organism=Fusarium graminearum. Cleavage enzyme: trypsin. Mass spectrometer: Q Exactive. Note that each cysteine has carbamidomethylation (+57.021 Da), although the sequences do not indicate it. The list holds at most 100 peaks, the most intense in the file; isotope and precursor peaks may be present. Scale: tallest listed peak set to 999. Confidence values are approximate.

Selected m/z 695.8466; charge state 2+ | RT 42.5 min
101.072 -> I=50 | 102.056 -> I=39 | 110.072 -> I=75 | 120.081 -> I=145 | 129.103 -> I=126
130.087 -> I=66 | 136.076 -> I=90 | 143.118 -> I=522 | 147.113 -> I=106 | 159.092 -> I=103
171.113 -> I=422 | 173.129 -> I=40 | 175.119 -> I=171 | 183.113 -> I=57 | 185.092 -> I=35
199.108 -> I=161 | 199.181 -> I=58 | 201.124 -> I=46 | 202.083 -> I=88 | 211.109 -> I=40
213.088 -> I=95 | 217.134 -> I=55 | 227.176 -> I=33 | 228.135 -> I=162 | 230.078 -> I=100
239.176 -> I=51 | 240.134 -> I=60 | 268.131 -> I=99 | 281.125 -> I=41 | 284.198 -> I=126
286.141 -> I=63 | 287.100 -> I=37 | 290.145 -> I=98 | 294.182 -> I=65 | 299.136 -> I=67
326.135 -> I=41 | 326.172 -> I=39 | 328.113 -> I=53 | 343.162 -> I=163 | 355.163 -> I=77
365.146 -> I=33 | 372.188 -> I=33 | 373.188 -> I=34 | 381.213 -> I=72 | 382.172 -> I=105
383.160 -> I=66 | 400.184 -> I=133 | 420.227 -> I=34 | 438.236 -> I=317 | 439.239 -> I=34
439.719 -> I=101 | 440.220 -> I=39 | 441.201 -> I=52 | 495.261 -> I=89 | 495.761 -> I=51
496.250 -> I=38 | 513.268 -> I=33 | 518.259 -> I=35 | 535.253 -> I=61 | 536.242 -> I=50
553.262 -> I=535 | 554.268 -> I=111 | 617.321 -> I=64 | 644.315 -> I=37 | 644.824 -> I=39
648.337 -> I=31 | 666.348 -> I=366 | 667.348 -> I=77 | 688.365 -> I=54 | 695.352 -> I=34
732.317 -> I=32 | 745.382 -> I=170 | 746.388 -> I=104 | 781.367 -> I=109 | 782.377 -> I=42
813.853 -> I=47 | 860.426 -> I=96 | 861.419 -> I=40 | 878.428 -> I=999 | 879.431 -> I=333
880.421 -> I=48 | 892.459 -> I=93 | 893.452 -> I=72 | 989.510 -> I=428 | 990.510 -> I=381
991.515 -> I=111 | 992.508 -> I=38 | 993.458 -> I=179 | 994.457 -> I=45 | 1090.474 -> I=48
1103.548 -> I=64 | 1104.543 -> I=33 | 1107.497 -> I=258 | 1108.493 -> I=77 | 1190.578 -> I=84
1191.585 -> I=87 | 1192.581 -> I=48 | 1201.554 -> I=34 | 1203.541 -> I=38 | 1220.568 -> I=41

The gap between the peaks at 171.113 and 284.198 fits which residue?
Peak-to-peak difference 113.085; matches leucine or isoleucine (L/I), residue mass 113.084.

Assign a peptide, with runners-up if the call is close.
GLINDPDIDGSFK (high)

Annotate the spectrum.
878.428	y8
553.262	y5
143.118	a2
171.113	b2
666.348	y6
879.431	y8 isotope
438.236	y4
1107.497	y10
993.458	y9
343.162	IND internal
228.135	IN internal
120.081	imm F
284.198	b3
129.103	y1-H2O
554.268	y5 isotope
781.367	y7
147.113	y1
439.719	y8++
230.078	ND internal
860.426	y8-H2O
213.088	DP internal
495.261	b5-H2O
202.083	ND-CO internal
667.348	y6 isotope
1108.493	y10 isotope
381.213	y3
130.087	y1-NH3
294.182	y2
286.141	IDG internal
535.253	y5-H2O
199.181	LI-CO internal
328.113	DPD internal
441.201	DPDI internal
536.242	y5-NH3
1090.474	y10-NH3
994.457	y9 isotope
782.377	y7 isotope
326.172	PDI internal
440.220	y8++ isotope
185.092	DP-CO internal
420.227	y4-H2O
439.239	y4 isotope
513.268	b5
227.176	LI internal
648.337	y6-H2O